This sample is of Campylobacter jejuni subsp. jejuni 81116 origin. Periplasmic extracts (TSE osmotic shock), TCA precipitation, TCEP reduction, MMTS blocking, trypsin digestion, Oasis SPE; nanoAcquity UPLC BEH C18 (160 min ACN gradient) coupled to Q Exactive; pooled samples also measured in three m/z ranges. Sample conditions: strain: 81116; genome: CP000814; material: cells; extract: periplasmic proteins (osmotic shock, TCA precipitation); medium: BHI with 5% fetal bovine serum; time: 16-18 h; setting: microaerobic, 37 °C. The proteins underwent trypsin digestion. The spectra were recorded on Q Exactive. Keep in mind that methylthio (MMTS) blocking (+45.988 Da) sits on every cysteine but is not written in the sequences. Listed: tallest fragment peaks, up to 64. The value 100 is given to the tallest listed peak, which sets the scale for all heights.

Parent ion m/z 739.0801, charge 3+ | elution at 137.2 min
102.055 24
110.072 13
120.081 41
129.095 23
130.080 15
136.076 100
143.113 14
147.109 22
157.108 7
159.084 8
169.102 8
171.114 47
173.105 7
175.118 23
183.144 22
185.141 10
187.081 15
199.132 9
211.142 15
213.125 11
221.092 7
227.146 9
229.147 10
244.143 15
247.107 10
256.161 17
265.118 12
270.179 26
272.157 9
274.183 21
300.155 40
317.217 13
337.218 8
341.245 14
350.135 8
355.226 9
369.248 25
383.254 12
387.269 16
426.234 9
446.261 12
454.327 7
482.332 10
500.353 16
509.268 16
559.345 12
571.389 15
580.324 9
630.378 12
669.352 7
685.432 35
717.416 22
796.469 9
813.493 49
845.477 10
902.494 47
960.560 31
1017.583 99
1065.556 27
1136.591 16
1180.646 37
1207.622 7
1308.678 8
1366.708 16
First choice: IGVVLPLSGATAAYGQSALEGIK
Posterior probability: 65%
Could also be: LGVVLPLSGATAAYGQSALEGIK (confidence 35%)
Annotated peaks for the first candidate:
102.06: immonium E
136.08: immonium Y
171.11: b2
270.18: b3
300.16: internal LEG
317.22: y3
369.25: b4
426.23: internal PLSGA
446.26: y4
482.33: b5
559.35: y5
630.38: y6
717.42: y7
845.48: y8
902.49: y9
1065.56: y10
1136.59: y11
1207.62: y12
1308.68: y13